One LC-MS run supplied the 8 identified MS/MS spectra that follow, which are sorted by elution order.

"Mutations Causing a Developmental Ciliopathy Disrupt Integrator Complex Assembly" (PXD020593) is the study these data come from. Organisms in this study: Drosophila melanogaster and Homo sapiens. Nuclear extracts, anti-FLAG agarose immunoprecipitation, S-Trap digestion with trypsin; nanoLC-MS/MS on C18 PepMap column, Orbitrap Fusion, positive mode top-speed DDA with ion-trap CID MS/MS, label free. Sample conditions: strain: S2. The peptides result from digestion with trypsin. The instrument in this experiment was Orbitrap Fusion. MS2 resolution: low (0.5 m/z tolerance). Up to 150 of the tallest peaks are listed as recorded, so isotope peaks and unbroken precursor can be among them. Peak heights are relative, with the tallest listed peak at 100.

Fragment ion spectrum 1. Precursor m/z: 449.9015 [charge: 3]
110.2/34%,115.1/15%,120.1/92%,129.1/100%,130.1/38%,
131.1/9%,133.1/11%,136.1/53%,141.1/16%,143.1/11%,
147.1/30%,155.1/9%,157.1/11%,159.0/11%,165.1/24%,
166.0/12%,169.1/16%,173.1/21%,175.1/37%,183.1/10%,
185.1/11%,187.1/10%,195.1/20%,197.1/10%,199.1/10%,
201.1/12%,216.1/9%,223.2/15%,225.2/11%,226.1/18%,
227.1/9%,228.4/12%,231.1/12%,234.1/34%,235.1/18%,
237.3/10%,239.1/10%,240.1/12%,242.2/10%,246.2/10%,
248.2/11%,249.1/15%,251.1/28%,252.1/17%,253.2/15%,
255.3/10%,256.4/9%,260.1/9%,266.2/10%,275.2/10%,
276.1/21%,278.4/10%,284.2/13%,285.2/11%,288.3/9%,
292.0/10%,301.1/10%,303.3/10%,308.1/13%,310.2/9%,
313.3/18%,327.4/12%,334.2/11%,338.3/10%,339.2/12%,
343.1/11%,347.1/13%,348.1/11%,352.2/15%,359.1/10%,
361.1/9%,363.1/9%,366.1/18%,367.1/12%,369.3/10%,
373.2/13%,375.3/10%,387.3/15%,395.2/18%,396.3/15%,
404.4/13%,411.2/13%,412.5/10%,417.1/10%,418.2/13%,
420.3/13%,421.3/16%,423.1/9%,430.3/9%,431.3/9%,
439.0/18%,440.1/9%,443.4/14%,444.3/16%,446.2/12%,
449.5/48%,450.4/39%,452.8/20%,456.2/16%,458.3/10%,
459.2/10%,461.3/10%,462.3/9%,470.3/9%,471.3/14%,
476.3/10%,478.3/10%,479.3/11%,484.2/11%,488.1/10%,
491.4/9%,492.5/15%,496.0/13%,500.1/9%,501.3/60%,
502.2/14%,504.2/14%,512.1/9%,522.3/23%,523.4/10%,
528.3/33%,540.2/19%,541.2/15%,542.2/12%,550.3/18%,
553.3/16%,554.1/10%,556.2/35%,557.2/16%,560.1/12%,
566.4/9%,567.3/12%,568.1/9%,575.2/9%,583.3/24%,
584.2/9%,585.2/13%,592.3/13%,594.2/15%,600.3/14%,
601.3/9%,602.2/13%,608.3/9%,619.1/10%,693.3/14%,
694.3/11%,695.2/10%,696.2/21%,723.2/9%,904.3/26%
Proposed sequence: FQAPPNHPGVQR
Conf.: strong, 90%
Not ruled out: LHTSTPQYSVSK - very weak, 5%
More than one peptide fits the precursor and some of the fragments.
Precursor error: -1.3 ppm
Protein match: LD32860p (CC8, Q7K3E9)
Observed mass: 1346.683 Da
Order not fixed by the main ion series: F1-Q2, P5-N6, P8-Q11
Fragment ions under the best match: 175.1 = y1; 556.2 = y5; 693.3 = y6; 452.8 = y8++; 501.3 = y9++; 276.1 = b2; 347.1 = b3 or y6++; 110.2 = immonium H; 120.1 = immonium F; 557.2 = y5 isotope

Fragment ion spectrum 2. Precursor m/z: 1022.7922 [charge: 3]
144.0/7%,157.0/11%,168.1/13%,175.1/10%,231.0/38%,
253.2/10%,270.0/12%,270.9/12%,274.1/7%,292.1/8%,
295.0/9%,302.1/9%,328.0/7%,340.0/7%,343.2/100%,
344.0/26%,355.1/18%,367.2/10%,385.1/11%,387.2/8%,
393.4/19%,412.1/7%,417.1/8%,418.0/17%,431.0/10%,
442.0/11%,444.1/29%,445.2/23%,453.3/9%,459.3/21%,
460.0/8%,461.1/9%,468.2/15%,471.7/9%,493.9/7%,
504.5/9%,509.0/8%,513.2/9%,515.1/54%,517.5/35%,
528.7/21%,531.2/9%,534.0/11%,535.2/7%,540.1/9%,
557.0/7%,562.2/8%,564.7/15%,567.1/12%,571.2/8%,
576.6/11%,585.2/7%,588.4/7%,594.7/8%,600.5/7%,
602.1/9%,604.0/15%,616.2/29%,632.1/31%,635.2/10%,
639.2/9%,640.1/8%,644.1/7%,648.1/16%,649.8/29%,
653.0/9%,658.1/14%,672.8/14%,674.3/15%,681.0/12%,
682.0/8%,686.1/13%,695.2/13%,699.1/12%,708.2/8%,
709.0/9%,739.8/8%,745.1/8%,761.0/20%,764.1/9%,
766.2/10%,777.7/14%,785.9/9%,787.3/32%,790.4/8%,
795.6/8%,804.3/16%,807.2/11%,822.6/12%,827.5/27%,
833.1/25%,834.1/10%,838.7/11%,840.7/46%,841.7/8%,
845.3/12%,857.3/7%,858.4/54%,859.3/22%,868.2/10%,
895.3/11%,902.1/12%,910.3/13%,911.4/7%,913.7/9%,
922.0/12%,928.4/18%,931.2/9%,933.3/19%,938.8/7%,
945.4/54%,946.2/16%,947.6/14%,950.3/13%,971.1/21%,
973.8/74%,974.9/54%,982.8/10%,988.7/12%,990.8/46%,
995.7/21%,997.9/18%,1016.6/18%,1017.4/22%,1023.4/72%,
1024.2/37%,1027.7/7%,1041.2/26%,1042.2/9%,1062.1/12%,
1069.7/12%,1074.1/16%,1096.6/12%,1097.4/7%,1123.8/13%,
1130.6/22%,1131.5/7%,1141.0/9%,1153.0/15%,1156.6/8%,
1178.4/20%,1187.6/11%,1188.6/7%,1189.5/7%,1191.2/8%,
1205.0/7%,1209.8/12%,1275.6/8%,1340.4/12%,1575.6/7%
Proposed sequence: TEADNTTAANSGGGGVGSGTSSGGGASANGTATPAR
Conf.: very strong, 99%
Precursor error: +1.0 ppm
Protein match: Lysine-specific demethylase 5 (Kdm5, Q9VMJ7)
Observed mass: 3065.355 Da
Order not fixed by the main ion series: T1-E2, A3-D4, T7-A8, N10-G13, G15-G23, G24-A26, N29-G30, P34-A35
Fragment ions: 175.1 = y1; 343.2 = y3; 444.1 = y4; 515.1 = y5; 616.2 = y6; 787.3 = y8; 858.4 = y9; 945.4 = y10; 1130.6 = y13; 910.3 = y22++; 938.8 = y23++; 1096.6 = y27++; 231.0 = b2; 417.1 = b4; 531.2 = b5; 632.1 = b6; 804.3 = b8; 157.0 = y1-H2O; 857.3 = b9-H2O; 274.1 = a3; 859.3 = y9 isotope; 946.2 = y10 isotope

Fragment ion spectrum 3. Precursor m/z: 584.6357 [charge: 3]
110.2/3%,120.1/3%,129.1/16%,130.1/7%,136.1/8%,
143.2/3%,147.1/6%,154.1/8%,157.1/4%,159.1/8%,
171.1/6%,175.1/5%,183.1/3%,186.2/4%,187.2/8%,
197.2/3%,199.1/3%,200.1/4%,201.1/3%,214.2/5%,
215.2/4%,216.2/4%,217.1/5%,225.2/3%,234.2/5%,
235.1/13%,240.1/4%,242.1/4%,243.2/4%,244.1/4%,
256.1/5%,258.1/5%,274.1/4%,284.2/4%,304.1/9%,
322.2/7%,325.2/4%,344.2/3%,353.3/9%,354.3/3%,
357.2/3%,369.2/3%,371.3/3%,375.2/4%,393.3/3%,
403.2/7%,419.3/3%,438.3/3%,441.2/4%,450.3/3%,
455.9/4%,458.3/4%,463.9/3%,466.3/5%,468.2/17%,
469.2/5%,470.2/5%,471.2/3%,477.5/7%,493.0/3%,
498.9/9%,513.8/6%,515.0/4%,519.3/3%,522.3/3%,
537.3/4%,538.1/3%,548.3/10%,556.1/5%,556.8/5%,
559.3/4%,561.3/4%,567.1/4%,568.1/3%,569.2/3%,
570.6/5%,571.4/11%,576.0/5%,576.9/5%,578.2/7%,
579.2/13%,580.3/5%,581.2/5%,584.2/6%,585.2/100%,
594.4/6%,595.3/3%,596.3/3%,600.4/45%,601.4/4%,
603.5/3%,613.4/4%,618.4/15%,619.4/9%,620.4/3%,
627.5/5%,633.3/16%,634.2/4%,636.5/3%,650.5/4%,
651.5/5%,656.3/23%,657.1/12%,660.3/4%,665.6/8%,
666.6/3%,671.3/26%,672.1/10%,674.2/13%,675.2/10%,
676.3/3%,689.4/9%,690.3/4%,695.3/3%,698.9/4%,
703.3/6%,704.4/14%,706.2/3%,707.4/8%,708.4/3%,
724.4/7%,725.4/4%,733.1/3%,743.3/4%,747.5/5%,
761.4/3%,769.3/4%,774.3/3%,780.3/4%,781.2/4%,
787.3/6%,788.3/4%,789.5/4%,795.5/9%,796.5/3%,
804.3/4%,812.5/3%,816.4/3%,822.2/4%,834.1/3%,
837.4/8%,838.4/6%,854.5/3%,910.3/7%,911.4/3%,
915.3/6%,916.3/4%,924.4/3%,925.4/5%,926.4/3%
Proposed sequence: KSDLDDLQLQQPSHK
Conf.: very strong, 99%
Precursor error: +0.2 ppm
Observed mass: 1750.885 Da
Order not fixed by the main ion series: S2-D5
Fragment ions: 147.1 = y1; 284.2 = y2; 371.3 = y3; 468.2 = y4; 596.3 = y5; 724.4 = y6; 837.4 = y7; 419.3 = y7++; 812.5 = y14++; 559.3 = b5; 674.2 = b6; 787.3 = b7; 915.3 = b8; 458.3 = b8++; 129.1 = y1-H2O; 656.3 = b6-H2O; 110.2 = immonium H; 469.2 = y4 isotope; 657.1 = b6-H2O isotope; 725.4 = y6 isotope; 788.3 = b7 isotope; 916.3 = b8 isotope

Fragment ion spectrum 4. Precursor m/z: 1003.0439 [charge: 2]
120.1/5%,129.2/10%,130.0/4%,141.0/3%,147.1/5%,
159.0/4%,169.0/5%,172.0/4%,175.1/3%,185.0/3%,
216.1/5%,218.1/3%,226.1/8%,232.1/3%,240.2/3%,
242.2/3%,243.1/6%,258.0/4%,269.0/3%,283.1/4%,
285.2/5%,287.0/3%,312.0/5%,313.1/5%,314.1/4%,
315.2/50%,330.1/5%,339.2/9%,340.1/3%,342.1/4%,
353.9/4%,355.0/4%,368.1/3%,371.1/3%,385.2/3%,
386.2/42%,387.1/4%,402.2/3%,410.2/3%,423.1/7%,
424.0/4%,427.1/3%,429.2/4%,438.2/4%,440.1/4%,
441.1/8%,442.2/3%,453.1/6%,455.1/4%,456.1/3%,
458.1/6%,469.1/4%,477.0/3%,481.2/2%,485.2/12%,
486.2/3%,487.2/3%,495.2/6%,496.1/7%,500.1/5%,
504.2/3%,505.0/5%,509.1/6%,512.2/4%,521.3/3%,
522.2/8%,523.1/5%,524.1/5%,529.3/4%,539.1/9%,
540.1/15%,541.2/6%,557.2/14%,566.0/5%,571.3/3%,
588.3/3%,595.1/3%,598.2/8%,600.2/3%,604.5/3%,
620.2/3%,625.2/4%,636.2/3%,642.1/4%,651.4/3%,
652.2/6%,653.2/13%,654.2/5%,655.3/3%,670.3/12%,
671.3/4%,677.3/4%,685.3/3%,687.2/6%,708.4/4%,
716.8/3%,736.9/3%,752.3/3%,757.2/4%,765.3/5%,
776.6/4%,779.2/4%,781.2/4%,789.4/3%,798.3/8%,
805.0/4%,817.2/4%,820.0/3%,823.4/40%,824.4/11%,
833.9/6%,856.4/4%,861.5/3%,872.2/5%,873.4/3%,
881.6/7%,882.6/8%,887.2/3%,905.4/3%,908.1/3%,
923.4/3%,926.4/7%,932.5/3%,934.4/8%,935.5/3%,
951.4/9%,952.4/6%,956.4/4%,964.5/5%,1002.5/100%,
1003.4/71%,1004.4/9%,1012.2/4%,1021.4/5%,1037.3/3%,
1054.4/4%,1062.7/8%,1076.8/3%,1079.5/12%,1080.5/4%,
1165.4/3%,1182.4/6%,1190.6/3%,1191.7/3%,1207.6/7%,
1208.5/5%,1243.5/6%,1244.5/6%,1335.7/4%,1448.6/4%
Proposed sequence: GNASQVIQQQQPQIVAPAK
Conf.: very strong, 99%
Precursor error: -1.0 ppm
Observed mass: 2004.073 Da
Order not fixed by the main ion series: G1-N2, P12-Q13
Fragment ions: 147.1 = y1; 218.1 = y2; 315.2 = y3; 386.2 = y4; 485.2 = y5; 598.2 = y6; 823.4 = y8; 951.4 = y9; 1079.5 = y10; 1207.6 = y11; 1335.7 = y12; 1448.6 = y13; 172.0 = b2; 243.1 = b3; 330.1 = b4; 458.1 = b5; 557.2 = b6; 670.3 = b7; 798.3 = b8; 926.4 = b9; 1054.4 = b10; 1182.4 = b11; 368.1 = y4-H2O; 708.4 = y7-H2O; 1190.6 = y11-NH3; 312.0 = b4-H2O; 313.1 = b4-NH3; 440.1 = b5-H2O; 441.1 = b5-NH3; 539.1 = b6-H2O; 540.1 = b6-NH3; 652.2 = b7-H2O; 653.2 = b7-NH3; 1037.3 = b10-NH3; 1165.4 = b11-NH3; 529.3 = a6; 387.1 = y4 isotope; 442.2 = b5-NH3 isotope; 486.2 = y5 isotope; 541.2 = b6-NH3 isotope; 654.2 = b7-NH3 isotope; 671.3 = b7 isotope; 824.4 = y8 isotope; 952.4 = y9 isotope; 1080.5 = y10 isotope; 1208.5 = y11 isotope

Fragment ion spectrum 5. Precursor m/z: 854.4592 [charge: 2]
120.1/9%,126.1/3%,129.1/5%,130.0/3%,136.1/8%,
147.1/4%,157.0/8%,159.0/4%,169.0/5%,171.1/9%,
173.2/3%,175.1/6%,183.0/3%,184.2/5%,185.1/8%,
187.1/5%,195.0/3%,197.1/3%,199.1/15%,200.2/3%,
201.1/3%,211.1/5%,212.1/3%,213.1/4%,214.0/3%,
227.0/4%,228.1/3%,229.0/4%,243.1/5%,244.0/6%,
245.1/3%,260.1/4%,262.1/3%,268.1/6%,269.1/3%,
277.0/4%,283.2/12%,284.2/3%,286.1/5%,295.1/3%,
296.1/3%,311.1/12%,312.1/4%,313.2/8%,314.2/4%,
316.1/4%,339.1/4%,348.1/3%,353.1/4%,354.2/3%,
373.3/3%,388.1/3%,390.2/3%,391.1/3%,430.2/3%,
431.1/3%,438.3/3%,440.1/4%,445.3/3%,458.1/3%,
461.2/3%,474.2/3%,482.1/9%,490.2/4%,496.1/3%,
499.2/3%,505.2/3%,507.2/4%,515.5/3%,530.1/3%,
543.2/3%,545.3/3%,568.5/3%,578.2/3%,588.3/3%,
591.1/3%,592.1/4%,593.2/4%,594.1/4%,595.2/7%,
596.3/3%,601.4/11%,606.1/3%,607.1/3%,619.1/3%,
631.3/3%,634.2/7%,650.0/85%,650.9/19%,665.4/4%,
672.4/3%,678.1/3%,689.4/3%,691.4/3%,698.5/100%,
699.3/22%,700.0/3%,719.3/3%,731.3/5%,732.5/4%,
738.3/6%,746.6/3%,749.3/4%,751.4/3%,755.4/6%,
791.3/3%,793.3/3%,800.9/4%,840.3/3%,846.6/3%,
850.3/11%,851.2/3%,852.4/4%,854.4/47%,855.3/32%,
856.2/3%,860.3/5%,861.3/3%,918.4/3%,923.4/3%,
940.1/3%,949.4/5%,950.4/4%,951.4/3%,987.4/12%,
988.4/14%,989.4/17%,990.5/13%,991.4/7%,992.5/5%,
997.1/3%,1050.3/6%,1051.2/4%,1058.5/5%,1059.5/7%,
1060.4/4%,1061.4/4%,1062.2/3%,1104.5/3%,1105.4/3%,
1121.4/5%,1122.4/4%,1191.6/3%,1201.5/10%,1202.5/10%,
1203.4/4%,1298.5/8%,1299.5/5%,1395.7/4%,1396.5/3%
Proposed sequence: VVNPPPLMEGEALVSR
Conf.: very strong, 99%
Precursor error: +0.8 ppm
Protein match: Ankyrin (Ank, Q24241)
Observed mass: 1706.904 Da
Order not fixed by the main ion series: L7-M8, G10-E11, L13-V14
Fragment ions: 175.1 = y1; 262.1 = y2; 474.2 = y4; 545.3 = y5; 731.3 = y7; 860.3 = y8; 1104.5 = y10; 1201.5 = y11; 601.4 = y11++; 1298.5 = y12; 650.0 = y12++; 1395.7 = y13; 698.5 = y13++; 199.1 = b2; 313.2 = b3; 507.2 = b5; 157.0 = y1-H2O; 295.1 = b3-H2O; 296.1 = b3-NH3; 490.2 = b5-NH3; 171.1 = a2; 861.3 = y8 isotope; 1105.4 = y10 isotope; 1299.5 = y12 isotope; 1396.5 = y13 isotope

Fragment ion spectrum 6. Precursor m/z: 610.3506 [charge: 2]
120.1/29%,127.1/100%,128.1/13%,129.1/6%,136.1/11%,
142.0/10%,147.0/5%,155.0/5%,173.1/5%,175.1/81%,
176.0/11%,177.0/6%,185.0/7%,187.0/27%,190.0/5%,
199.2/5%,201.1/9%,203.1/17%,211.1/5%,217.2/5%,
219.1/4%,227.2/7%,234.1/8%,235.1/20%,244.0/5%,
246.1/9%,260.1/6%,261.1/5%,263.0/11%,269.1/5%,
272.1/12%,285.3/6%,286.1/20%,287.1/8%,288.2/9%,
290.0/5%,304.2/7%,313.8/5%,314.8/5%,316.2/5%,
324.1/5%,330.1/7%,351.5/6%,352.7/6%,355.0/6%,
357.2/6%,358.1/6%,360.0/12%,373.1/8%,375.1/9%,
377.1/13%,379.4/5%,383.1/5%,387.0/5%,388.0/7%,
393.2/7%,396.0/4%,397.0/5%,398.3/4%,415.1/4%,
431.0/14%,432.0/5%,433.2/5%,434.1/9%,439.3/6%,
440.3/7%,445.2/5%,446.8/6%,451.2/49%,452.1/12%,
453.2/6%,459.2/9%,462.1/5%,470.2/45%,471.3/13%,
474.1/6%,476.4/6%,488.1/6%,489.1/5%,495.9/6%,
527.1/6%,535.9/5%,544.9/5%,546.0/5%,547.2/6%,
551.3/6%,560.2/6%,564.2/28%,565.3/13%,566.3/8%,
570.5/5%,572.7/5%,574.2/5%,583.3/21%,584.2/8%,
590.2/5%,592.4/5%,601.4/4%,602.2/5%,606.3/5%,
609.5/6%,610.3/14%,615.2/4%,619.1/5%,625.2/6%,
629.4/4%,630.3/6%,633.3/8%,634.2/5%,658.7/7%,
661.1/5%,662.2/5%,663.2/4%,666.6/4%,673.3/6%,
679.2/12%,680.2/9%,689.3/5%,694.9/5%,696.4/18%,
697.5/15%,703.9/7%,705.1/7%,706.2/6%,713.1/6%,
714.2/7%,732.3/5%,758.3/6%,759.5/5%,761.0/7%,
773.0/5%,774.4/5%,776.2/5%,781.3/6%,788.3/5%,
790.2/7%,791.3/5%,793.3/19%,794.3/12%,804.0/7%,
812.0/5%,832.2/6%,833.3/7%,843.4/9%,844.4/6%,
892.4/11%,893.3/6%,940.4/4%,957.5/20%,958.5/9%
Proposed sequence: MMNFILPLLK
Conf.: very strong, 99%
Precursor error: -0.2 ppm
Observed mass: 1218.687 Da
Order not fixed by the main ion series: none
Fragment ions: 147.0 = y1; 260.1 = y2; 373.1 = y3; 470.2 = y4; 583.3 = y5; 696.4 = y6; 843.4 = y7; 957.5 = y8; 263.0 = b2; 377.1 = b3; 360.0 = b3-NH3; 732.3 = b6-H2O; 235.1 = a2; 120.1 = immonium F; 471.3 = y4 isotope; 584.2 = y5 isotope; 844.4 = y7 isotope; 958.5 = y8 isotope

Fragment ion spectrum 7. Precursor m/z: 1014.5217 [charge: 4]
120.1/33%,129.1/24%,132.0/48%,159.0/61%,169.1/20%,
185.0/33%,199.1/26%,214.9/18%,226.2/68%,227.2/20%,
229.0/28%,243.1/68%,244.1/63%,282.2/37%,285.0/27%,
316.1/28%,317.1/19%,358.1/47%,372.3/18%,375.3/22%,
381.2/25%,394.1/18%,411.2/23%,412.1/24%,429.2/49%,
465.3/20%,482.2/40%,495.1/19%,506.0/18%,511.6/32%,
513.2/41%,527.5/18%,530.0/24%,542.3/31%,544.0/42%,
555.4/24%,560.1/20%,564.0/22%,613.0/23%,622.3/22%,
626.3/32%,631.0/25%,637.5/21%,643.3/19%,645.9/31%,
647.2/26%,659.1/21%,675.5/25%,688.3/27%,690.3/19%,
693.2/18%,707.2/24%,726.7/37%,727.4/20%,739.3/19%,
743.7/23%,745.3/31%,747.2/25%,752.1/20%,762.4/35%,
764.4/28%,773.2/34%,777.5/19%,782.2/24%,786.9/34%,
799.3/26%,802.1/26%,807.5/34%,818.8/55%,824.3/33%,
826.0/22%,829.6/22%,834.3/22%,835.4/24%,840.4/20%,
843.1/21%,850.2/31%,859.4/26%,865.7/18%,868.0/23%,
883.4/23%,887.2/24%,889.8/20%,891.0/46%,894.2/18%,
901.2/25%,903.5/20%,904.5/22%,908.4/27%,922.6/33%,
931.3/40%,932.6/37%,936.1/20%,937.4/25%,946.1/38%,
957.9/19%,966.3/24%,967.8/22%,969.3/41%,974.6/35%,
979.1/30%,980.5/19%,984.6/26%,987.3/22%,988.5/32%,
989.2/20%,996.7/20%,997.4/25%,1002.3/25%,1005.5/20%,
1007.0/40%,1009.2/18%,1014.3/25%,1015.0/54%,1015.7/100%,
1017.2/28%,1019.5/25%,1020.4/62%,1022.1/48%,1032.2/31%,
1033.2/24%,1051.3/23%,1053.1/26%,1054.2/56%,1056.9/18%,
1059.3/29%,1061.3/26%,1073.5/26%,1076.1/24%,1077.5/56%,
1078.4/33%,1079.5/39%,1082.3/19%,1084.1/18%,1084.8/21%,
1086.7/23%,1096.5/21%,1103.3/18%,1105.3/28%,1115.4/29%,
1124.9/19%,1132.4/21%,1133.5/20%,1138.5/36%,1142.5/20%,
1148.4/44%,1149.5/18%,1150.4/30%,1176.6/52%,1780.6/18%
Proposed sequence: NQDATIYAGGLDDKVSETLLWELFVQAGPVVNVHMPK
Conf.: very strong, 99%
Precursor error: +1.6 ppm
Protein match: Splicing factor 3B subunit 4 (Spx, Q9W424)
Observed mass: 4054.058 Da
Order not fixed by the main ion series: N1-Q2, T5-I6, A8-E17, T18-L19, W21-A27, P29-V30, V31-H34, P36-K37
Fragment ions: 244.1 = y2; 375.3 = y3; 824.3 = y7; 1020.4 = y9; 1077.5 = y10; 1084.1 = y30+++; 243.1 = b2; 358.1 = b3; 429.2 = b4; 643.3 = b6; 889.8 = b17++; 996.7 = b19++; 1053.1 = b20++; 129.1 = y1-H2O; 226.2 = y2-H2O; 495.1 = y4-NH3; 120.1 = immonium F; 159.0 = immonium W; 1078.4 = y10 isotope

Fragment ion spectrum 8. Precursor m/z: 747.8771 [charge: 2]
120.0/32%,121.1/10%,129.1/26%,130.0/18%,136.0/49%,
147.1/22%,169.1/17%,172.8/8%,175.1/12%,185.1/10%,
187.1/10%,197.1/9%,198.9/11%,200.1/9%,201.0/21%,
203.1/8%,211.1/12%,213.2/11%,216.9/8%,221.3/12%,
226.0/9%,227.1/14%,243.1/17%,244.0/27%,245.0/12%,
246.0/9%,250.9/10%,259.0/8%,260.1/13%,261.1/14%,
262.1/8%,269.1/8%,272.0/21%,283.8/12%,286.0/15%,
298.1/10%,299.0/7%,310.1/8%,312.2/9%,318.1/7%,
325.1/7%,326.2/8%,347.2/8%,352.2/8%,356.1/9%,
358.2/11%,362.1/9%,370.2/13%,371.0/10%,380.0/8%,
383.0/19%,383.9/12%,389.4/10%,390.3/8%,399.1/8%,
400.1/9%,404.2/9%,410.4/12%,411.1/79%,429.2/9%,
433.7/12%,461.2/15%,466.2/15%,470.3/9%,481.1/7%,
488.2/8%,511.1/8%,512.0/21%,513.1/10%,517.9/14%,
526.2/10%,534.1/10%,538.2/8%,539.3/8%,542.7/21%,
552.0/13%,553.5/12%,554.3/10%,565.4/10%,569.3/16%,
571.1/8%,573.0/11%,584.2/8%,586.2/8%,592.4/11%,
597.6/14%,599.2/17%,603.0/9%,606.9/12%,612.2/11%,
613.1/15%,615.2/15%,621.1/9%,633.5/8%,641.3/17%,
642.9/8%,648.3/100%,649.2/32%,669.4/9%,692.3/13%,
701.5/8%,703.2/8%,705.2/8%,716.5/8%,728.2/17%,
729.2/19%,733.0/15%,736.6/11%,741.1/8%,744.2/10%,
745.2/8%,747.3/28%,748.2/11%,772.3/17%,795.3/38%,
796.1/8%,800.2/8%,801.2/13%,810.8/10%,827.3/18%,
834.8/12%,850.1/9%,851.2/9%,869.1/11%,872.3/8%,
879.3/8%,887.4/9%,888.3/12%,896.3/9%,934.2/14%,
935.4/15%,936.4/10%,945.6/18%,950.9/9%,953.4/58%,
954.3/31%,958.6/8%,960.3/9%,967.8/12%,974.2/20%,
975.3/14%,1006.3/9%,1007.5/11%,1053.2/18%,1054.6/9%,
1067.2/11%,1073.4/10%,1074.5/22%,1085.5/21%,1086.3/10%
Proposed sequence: [Gln->pyro-Glu]-QWLMGTFPGFSIK
Conf.: very strong, 99%
Precursor error: +1.3 ppm
Protein match: Splicing factor 3A subunit 3 (noi, O46106)
Observed mass: 1493.740 Da
Order not fixed by the main ion series: Q1-W2, P8-F10
Fragment ions: 147.1 = y1; 260.1 = y2; 347.2 = y3; 648.3 = y6; 325.1 = y6++; 795.3 = y7; 896.3 = y8; 953.4 = y9; 298.1 = b2; 411.1 = b3; 243.1 = y2-NH3; 599.2 = b5 or y11++; 120.0 = immonium F; 649.2 = y6 isotope; 796.1 = y7 isotope; 954.3 = y9 isotope